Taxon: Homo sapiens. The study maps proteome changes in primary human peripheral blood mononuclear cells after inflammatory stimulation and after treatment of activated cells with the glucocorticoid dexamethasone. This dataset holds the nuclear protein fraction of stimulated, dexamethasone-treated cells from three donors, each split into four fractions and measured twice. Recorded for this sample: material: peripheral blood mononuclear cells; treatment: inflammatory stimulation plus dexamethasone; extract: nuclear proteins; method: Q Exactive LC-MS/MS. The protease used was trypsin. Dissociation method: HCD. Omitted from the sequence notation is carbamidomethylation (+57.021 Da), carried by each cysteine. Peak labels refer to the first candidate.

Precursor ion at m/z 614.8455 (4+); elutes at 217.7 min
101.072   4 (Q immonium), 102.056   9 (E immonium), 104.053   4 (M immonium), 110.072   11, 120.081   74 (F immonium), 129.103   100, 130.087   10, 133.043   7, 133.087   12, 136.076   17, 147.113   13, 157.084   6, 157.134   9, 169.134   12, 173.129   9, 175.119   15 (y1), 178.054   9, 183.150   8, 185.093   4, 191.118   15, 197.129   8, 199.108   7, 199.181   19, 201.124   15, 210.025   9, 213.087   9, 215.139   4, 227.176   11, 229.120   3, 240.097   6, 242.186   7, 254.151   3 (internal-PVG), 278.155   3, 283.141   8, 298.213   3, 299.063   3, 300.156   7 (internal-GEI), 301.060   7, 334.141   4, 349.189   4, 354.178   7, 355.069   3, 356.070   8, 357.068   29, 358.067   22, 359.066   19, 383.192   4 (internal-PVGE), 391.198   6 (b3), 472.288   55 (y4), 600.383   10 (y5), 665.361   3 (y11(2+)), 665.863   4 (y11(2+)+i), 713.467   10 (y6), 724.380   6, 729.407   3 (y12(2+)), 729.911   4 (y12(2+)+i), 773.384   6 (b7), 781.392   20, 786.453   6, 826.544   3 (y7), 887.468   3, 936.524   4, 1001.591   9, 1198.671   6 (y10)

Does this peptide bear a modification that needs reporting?
No reportable modification.

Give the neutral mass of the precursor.
2455.353 Da, which is the difference m/z − 1.00728 multiplied by 4.

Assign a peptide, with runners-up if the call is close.
KFDPVGEILKMQDELLKPISR, 0.99